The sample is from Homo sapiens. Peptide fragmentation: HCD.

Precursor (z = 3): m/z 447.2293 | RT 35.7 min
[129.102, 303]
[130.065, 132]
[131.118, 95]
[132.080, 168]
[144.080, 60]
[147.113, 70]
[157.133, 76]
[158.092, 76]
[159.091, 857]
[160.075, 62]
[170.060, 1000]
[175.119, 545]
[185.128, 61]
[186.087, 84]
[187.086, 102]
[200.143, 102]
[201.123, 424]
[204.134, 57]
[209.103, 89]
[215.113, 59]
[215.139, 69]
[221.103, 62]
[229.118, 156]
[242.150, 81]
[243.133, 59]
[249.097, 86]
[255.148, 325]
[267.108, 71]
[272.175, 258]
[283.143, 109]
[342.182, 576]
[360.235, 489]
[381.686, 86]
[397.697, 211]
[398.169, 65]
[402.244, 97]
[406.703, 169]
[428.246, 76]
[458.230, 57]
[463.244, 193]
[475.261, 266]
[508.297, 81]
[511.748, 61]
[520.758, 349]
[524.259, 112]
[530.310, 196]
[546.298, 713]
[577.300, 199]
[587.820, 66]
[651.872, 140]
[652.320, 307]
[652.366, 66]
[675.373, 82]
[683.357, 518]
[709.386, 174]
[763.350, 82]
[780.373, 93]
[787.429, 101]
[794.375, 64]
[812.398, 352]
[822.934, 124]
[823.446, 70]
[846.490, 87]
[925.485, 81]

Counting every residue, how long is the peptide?
Length: 11 residues.

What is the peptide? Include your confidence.
#1 WLDIEHADGKR (99%)

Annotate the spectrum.
175.119	y1
360.235	y3
475.261	y4
546.298	y5
683.357	y6
342.182	y6^2
812.398	y7
406.703	y7^2
925.485	y8
463.244	y8^2
520.758	y9^2
577.300	y10^2
794.375	b6
397.697	b6^2
158.092	y1-NH3
458.230	y4-NH3
511.748	y9-H2O^2
272.175	a2
201.123	int(LD-CO)
209.103	int(HA)
215.139	int(IE-CO)
229.118	int(LD)
243.133	int(IE)
249.097	int(EH-H2O)
267.108	int(EH)
159.091	imm. W

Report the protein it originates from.
Neutral alpha-glucosidase AB (GANAB, Q14697), residues 427 to 437.

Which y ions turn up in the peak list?
y1, y3, y4, y5, y6, y7, y8, y9 and y10.

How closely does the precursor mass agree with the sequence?
By calculation the m/z is 447.2300, which means an error of -1.5 ppm.

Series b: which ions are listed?
b6.